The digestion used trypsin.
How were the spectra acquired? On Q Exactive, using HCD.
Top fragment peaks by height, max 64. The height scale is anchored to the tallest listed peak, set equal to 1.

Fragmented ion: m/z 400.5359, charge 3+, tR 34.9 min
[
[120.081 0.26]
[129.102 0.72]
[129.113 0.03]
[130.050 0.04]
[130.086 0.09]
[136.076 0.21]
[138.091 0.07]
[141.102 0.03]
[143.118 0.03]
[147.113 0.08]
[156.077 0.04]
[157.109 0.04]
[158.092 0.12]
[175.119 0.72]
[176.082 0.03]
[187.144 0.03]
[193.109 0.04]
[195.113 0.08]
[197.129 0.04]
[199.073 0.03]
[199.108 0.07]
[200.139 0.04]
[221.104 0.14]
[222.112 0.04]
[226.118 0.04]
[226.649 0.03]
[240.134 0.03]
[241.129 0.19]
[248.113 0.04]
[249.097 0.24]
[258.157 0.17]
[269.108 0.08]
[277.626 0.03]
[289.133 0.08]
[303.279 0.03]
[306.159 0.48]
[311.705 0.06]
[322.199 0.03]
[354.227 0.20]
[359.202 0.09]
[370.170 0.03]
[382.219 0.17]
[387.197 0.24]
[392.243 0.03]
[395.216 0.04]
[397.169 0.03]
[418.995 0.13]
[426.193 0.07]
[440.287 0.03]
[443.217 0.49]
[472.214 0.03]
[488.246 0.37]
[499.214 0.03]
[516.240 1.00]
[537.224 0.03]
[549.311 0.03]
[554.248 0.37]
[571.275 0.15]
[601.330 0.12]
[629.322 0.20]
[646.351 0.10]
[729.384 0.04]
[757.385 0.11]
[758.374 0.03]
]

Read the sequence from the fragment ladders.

Neutral precursor mass: 1198.586 Da, from m/z 400.5359 at charge 3+.

y series | from C-terminus | start H2O + H+ (19.018):
y1 175.119: +156.101 = R
y2 306.159: +131.040 = M
y3 443.217: +137.058 = H
y4 571.275: +128.058 = Q
Going from the last y ion to the whole peptide (MH+): 628.32 = a gap of unknown composition

The b ions, taken from the N-terminus, build up from a proton (1.007):
b2 258.157: +257.150 = a gap consistent with E + K, or R + T
b3 387.197: +129.040 = E
b4 516.240: +129.043 = E
b5 629.322: +113.082 = L/I
b6 757.385: +128.063 = Q
Remainder from the last b ion to MH+ minus water: 424.20 = a gap of unknown composition

Reading, N- to C-terminus: [257.150 Da]EELQHMR (unresolved stretches are given as masses). Mass does not tell L from I, so L stands for either.

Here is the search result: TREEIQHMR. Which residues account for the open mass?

- TR: calculated 257.149, observed 257.150
Its calculated mass is 1198.588 Da, and the precursor gives 1198.586.

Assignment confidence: 0.99
Identified fragments:
129.11  imm. R
157.11  y1-18
158.09  y1-17
175.12  y1
222.11  y3^2
241.13  b2-17
258.16  b2
269.11  int. HM
277.63  y4-17^2
289.13  y2-17
306.16  y2
359.20  a3
370.17  b3-17
387.20  b3
426.19  y3-17
443.22  y3
488.25  a4
499.21  b4-17
516.24  b4
554.25  y4-17
571.28  y4
601.33  a5
629.32  b5
729.38  a6
757.39  b6